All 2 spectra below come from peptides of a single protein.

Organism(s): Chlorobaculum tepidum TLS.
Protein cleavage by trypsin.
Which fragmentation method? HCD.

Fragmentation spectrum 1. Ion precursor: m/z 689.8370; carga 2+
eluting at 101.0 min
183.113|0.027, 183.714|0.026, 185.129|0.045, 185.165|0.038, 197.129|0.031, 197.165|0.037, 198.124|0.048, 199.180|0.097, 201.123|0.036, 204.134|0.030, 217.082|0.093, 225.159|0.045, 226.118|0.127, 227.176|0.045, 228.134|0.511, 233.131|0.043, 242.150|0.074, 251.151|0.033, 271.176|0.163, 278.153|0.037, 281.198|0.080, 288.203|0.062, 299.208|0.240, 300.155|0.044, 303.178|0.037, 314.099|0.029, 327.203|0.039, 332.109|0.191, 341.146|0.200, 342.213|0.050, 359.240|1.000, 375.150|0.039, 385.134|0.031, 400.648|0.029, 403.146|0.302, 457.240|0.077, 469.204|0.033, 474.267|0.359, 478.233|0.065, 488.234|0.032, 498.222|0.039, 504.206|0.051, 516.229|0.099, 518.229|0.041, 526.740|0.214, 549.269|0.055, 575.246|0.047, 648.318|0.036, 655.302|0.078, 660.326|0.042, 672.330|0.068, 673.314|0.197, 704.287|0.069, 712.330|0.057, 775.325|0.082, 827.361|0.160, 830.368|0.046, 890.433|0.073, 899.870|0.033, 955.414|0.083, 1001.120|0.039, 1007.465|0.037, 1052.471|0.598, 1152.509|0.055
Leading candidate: GLGVPQDYAEAMK, high
Fragment annotation:
* 228.134 = b3
* 278.153 = y2
* 299.208 = a4
* 327.203 = b4
* 341.146 = internal PQD
* 469.204 = y8-H2O²⁺
* 478.233 = y4
* 504.206 = internal PQDY
* 518.229 = y9-NH3²⁺
* 526.740 = y9²⁺
* 549.269 = y5
* 575.246 = internal PQDYA
* 704.287 = internal PQDYAE
* 712.330 = y6
* 827.361 = y7
* 955.414 = y8
* 1052.471 = y9

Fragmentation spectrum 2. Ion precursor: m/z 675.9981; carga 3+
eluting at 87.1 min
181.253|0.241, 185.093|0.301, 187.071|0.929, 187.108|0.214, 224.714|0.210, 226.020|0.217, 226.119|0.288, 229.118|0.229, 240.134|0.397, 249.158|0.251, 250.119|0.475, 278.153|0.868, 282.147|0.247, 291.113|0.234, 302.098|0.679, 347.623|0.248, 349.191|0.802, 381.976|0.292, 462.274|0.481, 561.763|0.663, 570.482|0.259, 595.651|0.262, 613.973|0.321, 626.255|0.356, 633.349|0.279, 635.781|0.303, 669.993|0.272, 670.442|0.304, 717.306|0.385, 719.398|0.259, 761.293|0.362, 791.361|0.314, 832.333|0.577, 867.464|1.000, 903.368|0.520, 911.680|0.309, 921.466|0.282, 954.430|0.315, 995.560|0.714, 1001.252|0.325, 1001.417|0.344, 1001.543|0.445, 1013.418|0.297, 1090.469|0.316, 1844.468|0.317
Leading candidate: DADTDKDAAQKEYLIAMK, high
Fragment annotation:
* 187.071 = b2
* 278.153 = y2
* 302.098 = b3
* 349.191 = y3
* 462.274 = y4
* 613.973 = y16³⁺
* 633.349 = y11²⁺
* 635.781 = b12-H2O²⁺
* 669.993 = precursor-H2O³⁺
* 717.306 = b13-H2O²⁺
* 761.293 = b7
* 832.333 = b8
* 867.464 = y7
* 903.368 = b9
* 995.560 = y8
* 1013.418 = b10-H2O

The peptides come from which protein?
Sel1 repeat family protein (CT0958, Q8KDT6).

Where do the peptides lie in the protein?
DADTDKDAAQKEYLIAMK (39-56), GLGVPQDYAEAMK (96-108).

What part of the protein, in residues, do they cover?
12% of the protein: 31 of 248 residues.